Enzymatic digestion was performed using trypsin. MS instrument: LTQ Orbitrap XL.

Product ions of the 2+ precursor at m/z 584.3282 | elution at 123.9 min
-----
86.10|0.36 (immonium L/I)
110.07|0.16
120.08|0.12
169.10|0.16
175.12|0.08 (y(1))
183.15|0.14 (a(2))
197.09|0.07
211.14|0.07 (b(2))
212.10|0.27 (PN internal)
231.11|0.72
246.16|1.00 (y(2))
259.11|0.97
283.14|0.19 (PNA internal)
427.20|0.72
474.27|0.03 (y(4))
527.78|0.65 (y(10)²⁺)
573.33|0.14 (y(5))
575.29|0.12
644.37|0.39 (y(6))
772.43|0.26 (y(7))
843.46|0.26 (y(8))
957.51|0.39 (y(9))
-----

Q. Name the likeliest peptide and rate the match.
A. LPNAQAVLDAR
ID confidence: 99%
Also possible: none

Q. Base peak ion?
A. m/z 246.16, ion y(2), the last 2 residues (AR), charge 1+.

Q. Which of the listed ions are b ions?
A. b2.

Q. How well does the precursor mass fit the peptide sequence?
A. By calculation the m/z is 584.3277, which means an error of +0.9 ppm.

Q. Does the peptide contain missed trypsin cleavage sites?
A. No.